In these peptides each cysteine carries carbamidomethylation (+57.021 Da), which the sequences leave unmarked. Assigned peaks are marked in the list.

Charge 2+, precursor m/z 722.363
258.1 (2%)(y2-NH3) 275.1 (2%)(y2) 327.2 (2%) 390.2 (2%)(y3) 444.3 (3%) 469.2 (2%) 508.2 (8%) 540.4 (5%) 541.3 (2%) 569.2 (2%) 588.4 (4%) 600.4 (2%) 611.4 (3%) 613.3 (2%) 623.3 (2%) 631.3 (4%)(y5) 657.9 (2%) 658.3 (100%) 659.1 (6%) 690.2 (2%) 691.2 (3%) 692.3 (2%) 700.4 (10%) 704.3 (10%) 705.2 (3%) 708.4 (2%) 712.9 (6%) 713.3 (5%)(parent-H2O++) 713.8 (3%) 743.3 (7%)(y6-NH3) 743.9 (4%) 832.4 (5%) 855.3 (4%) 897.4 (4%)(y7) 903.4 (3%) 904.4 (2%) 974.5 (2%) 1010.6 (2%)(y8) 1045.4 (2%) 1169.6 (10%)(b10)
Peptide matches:
1. FASQLHEQLDQK 90%
Formula: C63H98N18O21; Calculated monoisotopic mass: 1442.7154 Da; Intensity explained: 16%; Bonds covered: 5 of 11; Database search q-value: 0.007; From protein: SPX domain-containing protein (AB1Y20_005746, A0AB34J0G9); Observed mass: 1442.711 Da; Stretches of unproven order: F1-Q4, H6-E7, Q8-L9, Q11-K12

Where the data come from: Sample: Prymnesium parvum. Sample conditions: strain: 12B1; material: lyophilized cell pellet; extract: tryptic peptides (urea/SDS lysate). Protein cleavage by trypsin. Fragment spectra were generated by CID and measured on Orbitrap Fusion. Fragments were measured at unit resolution, so match them within 0.5 m/z.